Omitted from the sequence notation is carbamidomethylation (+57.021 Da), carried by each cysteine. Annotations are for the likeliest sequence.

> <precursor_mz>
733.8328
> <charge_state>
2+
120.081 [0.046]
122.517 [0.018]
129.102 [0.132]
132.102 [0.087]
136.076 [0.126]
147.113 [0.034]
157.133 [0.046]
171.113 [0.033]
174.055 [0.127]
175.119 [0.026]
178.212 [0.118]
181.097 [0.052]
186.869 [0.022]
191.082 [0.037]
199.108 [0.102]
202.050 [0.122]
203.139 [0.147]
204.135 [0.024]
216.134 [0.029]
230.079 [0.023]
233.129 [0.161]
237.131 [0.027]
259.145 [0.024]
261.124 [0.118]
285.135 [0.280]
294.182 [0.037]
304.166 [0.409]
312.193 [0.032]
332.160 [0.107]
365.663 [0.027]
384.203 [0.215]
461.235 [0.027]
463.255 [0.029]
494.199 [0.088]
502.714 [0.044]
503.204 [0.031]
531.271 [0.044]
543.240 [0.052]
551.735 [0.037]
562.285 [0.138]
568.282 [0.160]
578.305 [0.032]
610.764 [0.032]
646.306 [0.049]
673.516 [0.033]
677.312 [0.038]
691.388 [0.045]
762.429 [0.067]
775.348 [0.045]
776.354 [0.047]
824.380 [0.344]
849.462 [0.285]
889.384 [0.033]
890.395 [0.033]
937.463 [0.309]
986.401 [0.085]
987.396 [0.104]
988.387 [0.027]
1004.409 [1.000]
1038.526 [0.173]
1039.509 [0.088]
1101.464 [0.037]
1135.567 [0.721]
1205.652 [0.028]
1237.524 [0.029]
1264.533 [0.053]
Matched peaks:
120.081 → imm. F
132.102 → y1+
136.076 → imm. Y
203.139 → y2+
285.135 → b2+
332.160 → internal PYA
384.203 → b3+
463.255 → y4+
494.199 → b8-NH3++
502.714 → b8++
531.271 → b4+
646.306 → b5+
775.348 → b6+
889.384 → b7+
890.395 → b7+ isotope
986.401 → b8-H2O+
987.396 → b8-NH3+
1004.409 → b8+
1101.464 → b9+
1264.533 → b10+
Interpretation: FHVFDENDPYAI (prob. 99%)
Modified residues: none | Chemical formula: C69H91N15O21 | Theoretical neutral mass: 1465.6514 Da | Precursor error: -0.2 ppm | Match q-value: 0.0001 | Order not shown by the fragments: F1-H2

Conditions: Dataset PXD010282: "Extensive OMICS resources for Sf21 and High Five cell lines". Species in the dataset: Spodoptera frugiperda and Trichoplusia ni. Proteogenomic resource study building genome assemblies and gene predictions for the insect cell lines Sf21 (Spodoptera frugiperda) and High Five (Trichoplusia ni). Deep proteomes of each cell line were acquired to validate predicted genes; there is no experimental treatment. Recorded for this sample: strain: High Five; material: cells; extract: tryptic peptides, high pH reversed-phase prefractionated; method: MaxQuant Andromeda peak list, HCD FTMS. Proteins were cut into peptides with trypsin. Fragment m/z values are singly charged equivalents where a charge could be assigned, and as recorded otherwise.